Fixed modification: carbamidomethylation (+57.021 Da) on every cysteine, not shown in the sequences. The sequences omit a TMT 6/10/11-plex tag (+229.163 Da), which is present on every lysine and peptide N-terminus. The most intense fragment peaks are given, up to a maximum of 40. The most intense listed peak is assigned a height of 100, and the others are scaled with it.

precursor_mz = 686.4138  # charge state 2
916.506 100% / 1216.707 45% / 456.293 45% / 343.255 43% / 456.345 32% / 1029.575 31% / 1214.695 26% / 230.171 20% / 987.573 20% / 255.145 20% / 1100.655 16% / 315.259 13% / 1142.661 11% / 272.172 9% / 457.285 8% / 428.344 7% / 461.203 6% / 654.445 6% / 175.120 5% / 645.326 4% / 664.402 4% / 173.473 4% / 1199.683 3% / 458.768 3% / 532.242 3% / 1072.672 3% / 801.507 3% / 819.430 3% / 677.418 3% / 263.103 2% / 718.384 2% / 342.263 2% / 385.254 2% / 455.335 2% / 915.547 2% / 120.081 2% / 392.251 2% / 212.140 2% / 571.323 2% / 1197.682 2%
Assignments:
- immonium F, 120.08
- y1, 175.12
- intact tag, 230.17
- y2-NH3, 255.15
- int. FD, 263.10
- y2, 272.17
- a1, 315.26
- b1, 343.26
- y3, 385.25
- a2, 428.34
- y4, 456.29
- b2, 456.35
- int. PTFD, 461.20
- int. PTFDA, 532.24
- y5, 571.32
- int. PTFDAL, 645.33
- b4, 654.45
- precursor-H2O++, 677.42
- y6, 718.38
- b5, 801.51
- y7, 819.43
- b7, 987.57
- y9, 1029.58
- b8, 1100.66
Peptide call: LLPTFDALPR (secure)
PTMs: only the fixed ones
Elemental formula: C62[13C]4H107N14[15N]O16
Theoretical neutral mass: 1370.8125 Da
Precursor mass error: +0.4 ppm
Explained intensity: 58%
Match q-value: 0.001
Protein match: Uncharacterized protein (CHLRE_04g215250v5, A0A2K3DTS5)
Protein positions: 256-265
Precursor neutral mass: 1370.813 Da

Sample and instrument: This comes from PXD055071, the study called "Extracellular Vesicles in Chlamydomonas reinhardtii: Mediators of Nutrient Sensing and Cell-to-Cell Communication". Taxonomy: Chlamydomonas reinhardtii. Sample details: material: extracellular vesicles from culture medium. Proteolysis was carried out with trypsin. Fragmentation was carried out by HCD, with Orbitrap Fusion as the instrument.